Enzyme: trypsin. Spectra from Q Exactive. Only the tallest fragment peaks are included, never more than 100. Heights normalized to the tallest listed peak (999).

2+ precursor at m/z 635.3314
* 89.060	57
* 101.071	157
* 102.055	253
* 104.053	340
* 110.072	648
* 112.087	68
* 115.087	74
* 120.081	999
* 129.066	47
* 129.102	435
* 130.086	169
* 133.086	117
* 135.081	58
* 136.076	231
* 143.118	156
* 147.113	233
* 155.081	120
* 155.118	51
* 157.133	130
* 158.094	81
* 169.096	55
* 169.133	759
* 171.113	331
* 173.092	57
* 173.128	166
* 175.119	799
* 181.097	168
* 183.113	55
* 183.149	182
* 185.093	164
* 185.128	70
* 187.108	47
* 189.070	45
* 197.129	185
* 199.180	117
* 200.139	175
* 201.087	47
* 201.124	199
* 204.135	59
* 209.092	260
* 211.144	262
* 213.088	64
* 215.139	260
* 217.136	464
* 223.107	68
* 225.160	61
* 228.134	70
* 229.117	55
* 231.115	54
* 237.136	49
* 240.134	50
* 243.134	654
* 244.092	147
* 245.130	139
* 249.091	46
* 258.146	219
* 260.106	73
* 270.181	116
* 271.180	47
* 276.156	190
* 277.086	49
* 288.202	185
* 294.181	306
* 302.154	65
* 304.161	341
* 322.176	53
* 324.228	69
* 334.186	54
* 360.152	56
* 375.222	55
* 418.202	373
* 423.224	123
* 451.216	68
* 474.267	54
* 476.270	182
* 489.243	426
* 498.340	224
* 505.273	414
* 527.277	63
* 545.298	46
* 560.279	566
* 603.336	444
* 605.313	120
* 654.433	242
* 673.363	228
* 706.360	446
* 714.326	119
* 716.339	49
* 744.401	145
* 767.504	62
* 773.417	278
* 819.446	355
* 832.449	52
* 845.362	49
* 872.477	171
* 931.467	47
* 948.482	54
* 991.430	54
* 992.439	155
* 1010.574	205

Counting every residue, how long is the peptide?
11 residues.

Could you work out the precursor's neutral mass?
The expression (m/z − 1.00728) × 2 evaluates to 1268.648 Da.

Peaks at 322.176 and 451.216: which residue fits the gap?
Measured gap 129.040 versus residue mass 129.043: a match to glutamate (E).

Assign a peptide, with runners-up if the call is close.
(pyro)-QPLELTETVEK (prob. 0.99)

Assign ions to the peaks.
147.113 y1
276.156 y2
375.222 y3
476.270 y4
605.313 y5
706.360 y6
819.446 y7
948.482 y8
209.092 b2
322.176 b3
451.216 b4
129.102 y1-H2O
130.086 y1-NH3
258.146 y2-H2O
931.467 y8-NH3
304.161 b3-H2O
181.097 a2
294.181 a3
423.224 a4
101.071 imm Q
102.055 imm E

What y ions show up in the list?
y1, y2, y3, y4, y5, y6, y7 and y8.

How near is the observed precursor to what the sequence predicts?
Against the calculated m/z of 635.3323, the error is -1.4 ppm.

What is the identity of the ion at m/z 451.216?
That's b4 at m/z 451.216, in other words the first 4 residues (QPLE), charge 1+.